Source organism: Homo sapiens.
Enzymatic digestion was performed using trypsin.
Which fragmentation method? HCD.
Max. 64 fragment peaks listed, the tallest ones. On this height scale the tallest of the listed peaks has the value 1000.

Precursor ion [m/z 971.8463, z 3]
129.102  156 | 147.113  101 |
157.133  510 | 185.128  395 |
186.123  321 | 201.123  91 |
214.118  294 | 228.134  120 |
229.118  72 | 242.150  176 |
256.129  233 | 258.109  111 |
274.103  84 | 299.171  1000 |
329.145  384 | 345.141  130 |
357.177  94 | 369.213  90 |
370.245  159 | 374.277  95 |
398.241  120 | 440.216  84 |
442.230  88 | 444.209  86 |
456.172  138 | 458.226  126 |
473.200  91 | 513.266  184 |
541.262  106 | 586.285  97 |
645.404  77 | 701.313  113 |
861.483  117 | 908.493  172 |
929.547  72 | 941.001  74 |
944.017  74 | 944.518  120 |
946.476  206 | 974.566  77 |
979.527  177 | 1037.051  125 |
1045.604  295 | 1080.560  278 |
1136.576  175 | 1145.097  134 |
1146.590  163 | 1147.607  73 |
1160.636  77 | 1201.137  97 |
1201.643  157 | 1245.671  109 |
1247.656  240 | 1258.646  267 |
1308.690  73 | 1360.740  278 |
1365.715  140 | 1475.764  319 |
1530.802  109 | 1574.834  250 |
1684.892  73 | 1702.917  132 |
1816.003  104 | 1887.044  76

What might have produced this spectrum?
AINVDLQSDAALQVDISDALSERDKVK
Estimated confidence: confident
Other possibilities: n/a

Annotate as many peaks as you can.
y1 +K 147.11
y3 +KV 374.28
y5 +RD 645.40
y7 +SE 861.48
y8 +L 974.57
y9 +A 1045.60
y10 +D 1160.64
y11 +S 1247.66
y12 +I 1360.74
y13 +D 1475.76
y14 +V 1574.83
y15 +Q 1702.92
y16 +L 1816.00
y16++ 908.49
y17 +A 1887.04
y17++ 944.02
y18++ +A 979.53
y19++ +D 1037.05
y20++ +S 1080.56
y22++ +LQ 1201.14
y23++ +D 1258.65
b2 +AI 185.13
b3 +N 299.17
b4 +V 398.24
b5 +D 513.27
y1-H2O 129.10
y15-H2O 1684.89
a2 157.13
a4 370.25
int NV-CO 186.12
int IS 201.12
int NV 214.12
int IN 228.13
int DL 229.12
int LQ 242.15
int DAA 258.11
int SDA 274.10
int NVD 329.15
int SDAA 345.14
int DLQ 357.18
int INVD 442.23
int DLQS 444.21
y17++ isotope 944.52
y22++ isotope 1201.64

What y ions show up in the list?
y1, y3, y5, y7, y8, y9, y10, y11, y12, y13, y14, y15, y16, y17, y18, y19, y20, y22 and y23.

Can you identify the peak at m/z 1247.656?
At m/z 1247.656 the ion is y11, which denotes the last 11 residues (SDALSERDKVK), charge 1+.